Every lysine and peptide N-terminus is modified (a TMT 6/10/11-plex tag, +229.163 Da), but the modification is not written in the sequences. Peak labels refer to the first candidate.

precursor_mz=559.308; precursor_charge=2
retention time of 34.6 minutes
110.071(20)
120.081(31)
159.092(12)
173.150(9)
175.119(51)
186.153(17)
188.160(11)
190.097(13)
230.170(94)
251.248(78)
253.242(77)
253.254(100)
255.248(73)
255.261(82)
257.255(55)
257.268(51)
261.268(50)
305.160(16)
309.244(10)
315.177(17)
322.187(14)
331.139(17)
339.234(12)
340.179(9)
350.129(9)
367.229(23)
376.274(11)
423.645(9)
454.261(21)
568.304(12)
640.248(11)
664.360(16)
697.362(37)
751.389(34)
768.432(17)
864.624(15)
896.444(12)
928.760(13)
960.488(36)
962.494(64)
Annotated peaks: 175.119 [y1], 322.187 [y2], 664.360 [y5], 751.389 [y6], 367.229 [b1], 454.261 [b2], 697.362 [b4], 305.160 [y2-NH3], 340.179 [b4-H2O^2+], 339.234 [a1], 331.139 [internal SWG], 110.071 [imm H], 120.081 [imm F], 159.092 [imm W], 230.170 [cleaved tag]
Proposed sequence: HSWGVFR (0.98)
Modifications: only the fixed ones | Elemental formula: C50[13C]4H77N14[15N]O11 | Matched intensity: 32% | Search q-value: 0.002 | Neutral mass: 1116.601 Da | Stretches of unproven order: W3-G4

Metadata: Sampled organism(s): Lathyrus oleraceus subsp. oleraceus. Conditions of this sample: material: seed protein isolate. The proteins underwent trypsin digestion. Acquisition was done on Q Exactive.